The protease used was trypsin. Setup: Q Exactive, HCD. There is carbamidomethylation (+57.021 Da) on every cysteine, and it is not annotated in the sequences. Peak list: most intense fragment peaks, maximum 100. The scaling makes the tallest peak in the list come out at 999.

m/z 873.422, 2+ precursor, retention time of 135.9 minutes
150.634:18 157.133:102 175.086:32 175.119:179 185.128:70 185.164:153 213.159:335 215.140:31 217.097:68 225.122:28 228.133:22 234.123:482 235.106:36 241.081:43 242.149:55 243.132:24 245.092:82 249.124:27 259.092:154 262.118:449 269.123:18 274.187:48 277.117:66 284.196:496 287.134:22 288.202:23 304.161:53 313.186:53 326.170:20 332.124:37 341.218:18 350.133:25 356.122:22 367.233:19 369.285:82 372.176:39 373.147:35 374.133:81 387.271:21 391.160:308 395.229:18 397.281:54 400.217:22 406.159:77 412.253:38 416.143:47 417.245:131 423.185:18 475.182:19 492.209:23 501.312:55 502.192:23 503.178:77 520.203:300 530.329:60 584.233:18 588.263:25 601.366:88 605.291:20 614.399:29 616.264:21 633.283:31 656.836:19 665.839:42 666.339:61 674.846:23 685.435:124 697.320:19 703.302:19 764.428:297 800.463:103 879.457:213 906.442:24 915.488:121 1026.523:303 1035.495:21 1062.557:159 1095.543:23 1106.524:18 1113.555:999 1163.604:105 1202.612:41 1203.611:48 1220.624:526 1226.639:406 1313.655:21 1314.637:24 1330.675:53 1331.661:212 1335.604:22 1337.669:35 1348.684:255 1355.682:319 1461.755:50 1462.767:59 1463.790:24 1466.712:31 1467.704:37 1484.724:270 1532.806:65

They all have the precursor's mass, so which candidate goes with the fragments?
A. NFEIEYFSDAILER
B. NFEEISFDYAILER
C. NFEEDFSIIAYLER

Choice B, NFEEISFDYAILER. The b and y ions that match come to 11 for A, 16 for B and 10 for C.

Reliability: firm, 99%
Marked peaks:
175.12	y1 +R
304.16	y2 +E
417.25	y3 +L
530.33	y4 +I
601.37	y5 +A
764.43	y6 +Y
879.46	y7 +D
1026.52	y8 +F
1113.56	y9 +S
1226.64	y10 +I
1355.68	y11 +E
1484.72	y12 +E
262.12	b2 +NF
391.16	b3 +E
520.20	b4 +E
633.28	b5 +I
287.13	y2-17
400.22	y3-17
1095.54	y9-18
1337.67	y11-18
1466.71	y12-18
1467.70	y12-17
245.09	b2-17
373.15	b3-18
374.13	b3-17
502.19	b4-18
503.18	b4-17
616.26	b5-17
234.12	a2
492.21	a4
605.29	a5
157.13	int. AI-28
185.13	int. AI
215.14	int. EI-28
217.10	int. SF-18
225.12	int. EI-18
235.11	int. SF
241.08	int. EE-18
243.13	int. EI
249.12	int. FE-28
259.09	int. EE
277.12	int. FE
332.12	int. SFD-18
350.13	int. SFD
372.18	int. EEI
406.16	int. FEE
Probable co-eluting peptide: VLAIQGTFDDALNIVR/2 at m/z 872.98, with b2 213.16, y2 274.19, b3 284.20, y3 387.27, b4 397.28, y4 501.31, y5 614.40, y6 685.44, y7 800.46, y8 915.49, y9 1062.56, y10 1163.60, y11 1220.62, y12 1348.68, y14 1532.81